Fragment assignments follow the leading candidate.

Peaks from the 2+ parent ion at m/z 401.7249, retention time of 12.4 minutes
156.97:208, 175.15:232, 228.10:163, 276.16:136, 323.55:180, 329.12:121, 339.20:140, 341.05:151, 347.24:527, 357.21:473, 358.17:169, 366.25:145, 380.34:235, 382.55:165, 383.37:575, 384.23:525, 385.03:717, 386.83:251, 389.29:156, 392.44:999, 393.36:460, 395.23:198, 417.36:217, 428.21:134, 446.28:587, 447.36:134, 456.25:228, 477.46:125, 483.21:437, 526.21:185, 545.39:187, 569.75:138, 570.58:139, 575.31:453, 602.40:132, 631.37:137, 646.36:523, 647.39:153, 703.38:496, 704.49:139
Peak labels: y1 +R = 175.15, y2 +T = 276.16, y3 +A = 347.24, y4 +V = 446.28, y5 +E = 575.31, y6 +A = 646.36, y7 +G = 703.38, b3 +VGA = 228.10, b4 +E = 357.21, b5 +V = 456.25, b4-H2O = 339.20, parent-H2O++ = 392.44, y4 isotope = 447.36, y6 isotope = 647.39, y7 isotope = 704.49
Leading candidate: VGAEVATR 99%
Mods: none
Elemental formula: C33H59N11O12
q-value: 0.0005
Observed mass: 801.435 Da

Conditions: Experimental condition: run type: fraction series; organism: Methanosaeta and Candidatus Velamenicoccus archaeovorus (enrichment culture); material: cells; medium: methanogenic medium with limonene as carbon source; fraction: gel slice 01. Digestion: trypsin. Instrument = LTQ Orbitrap Velos; fragmentation = CID. Fragment m/z values are accurate only to about 0.5.